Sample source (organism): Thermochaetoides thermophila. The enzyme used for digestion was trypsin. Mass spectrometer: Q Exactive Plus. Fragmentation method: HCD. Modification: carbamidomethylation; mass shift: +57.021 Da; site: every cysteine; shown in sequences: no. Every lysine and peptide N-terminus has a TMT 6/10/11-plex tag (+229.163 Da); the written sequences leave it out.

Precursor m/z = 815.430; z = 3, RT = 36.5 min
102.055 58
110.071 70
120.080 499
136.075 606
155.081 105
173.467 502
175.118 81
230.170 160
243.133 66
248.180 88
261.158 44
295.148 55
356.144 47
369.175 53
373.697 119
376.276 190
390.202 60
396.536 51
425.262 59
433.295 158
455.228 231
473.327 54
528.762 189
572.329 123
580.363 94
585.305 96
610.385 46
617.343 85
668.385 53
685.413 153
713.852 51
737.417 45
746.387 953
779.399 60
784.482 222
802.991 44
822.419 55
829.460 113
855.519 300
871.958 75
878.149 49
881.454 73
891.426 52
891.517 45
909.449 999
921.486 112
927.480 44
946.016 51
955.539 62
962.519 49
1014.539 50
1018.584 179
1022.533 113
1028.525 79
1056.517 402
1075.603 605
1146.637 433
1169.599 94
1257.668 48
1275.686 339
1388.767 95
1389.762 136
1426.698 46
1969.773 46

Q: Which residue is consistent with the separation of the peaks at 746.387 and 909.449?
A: Measured gap 163.062 versus residue mass 163.063: a match to tyrosine (Y).

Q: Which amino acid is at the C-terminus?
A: Arginine, symbol R.

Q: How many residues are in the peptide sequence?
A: A total of 20 residues.

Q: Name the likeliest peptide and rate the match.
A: GATSAEYFLEAGYAVLFLHR - almost certain

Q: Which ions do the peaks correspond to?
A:
  102.06 immonium E
  110.07 immonium H
  120.08 immonium F
  136.08 immonium Y
  175.12 y1
  230.17 cleaved tag
  243.13 int. LE
  261.16 int. FL
  295.15 y2-NH3
  390.20 int. FLE
  425.26 y3
  572.33 y4
  617.34 b5
  668.39 y5-NH3
  685.41 y5
  746.39 b6
  784.48 y6
  855.52 y7
  881.45 a7
  909.45 b7
  1018.58 y8
  1028.53 a8
  1056.52 b8
  1075.60 y9
  1146.64 y10
  1169.60 b9
  1257.67 y11-H2O
  1275.69 y11
  1388.77 y12
  1389.76 y12 iso1
  1426.70 b12